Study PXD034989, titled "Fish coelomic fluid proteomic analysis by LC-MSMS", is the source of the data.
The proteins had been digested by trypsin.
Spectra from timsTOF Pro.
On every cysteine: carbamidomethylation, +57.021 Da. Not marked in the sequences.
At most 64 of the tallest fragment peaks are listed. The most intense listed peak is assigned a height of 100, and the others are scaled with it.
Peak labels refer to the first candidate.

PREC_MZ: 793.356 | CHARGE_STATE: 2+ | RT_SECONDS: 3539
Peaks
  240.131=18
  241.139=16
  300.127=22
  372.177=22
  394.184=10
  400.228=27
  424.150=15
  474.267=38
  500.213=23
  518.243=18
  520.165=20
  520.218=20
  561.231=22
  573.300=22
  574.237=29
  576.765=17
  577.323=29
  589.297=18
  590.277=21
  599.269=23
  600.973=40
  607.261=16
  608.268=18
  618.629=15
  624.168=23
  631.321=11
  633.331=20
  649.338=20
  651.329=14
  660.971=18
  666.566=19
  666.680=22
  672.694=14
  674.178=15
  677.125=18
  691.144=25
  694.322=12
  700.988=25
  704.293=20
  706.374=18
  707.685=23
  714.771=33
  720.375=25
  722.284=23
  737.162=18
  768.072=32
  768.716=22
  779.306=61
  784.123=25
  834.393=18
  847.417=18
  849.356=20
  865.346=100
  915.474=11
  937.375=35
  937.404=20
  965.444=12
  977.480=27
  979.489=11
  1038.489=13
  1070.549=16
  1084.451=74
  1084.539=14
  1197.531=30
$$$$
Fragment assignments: 607.26 (y6) | 722.28 (y7) | 779.31 (y8) | 937.38 (y10) | 1084.45 (y11) | 1197.53 (y12) | 599.27 (y12++) | 649.34 (b6) | 720.38 (b7) | 240.13 (b3-H2O) | 631.32 (b6-H2O)
ID: GISMLFASGDSGAGCR
Chance of being right: 90%
Molecular formula: C64H104N20O23S2; Intensity explained: 23%; Backbone bonds with an ion: 7 of 15; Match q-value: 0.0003; Observed mass: 1584.697 Da; Order not fixed by the main ion series: G1-M4, S11-R16